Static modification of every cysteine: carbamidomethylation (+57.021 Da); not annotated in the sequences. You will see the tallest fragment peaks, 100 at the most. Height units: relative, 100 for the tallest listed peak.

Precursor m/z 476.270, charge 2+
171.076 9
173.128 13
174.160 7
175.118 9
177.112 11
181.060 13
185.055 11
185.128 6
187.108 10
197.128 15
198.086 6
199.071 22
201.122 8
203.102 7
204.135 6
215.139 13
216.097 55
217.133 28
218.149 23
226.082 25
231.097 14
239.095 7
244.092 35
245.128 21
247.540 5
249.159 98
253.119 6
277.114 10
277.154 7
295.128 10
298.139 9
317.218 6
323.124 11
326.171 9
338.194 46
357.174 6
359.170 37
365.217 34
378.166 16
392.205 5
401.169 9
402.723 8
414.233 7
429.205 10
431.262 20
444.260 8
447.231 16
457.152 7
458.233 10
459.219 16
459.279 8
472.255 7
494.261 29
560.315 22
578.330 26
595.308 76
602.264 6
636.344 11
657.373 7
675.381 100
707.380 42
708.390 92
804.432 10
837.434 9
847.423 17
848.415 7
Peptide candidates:
  YIPFNLGK | 98%
Mods: none; Molecular formula: C47H70N10O11; Share of listed intensity explained: 29%; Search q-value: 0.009; Residues whose order the peaks leave open: Y1-I2, G7-K8
Ions assigned:
675.381	y6
249.159	a2
338.194	y6(2+)
359.170	internal PFN
578.330	y5
431.262	y4
187.108	y2-17
414.233	y4-17
277.154	b2
472.255	internal IPFN
317.218	y3
204.135	y2

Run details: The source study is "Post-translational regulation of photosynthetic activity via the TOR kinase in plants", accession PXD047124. The sample analysed here came from Nicotiana benthamiana. Sample details: material: leaf; treatment: biotin labelling; time: 30 min; extract: streptavidin enrichment of biotinylated proteins. Protein digestion was performed with trypsin. Setup: Q Exactive, HCD.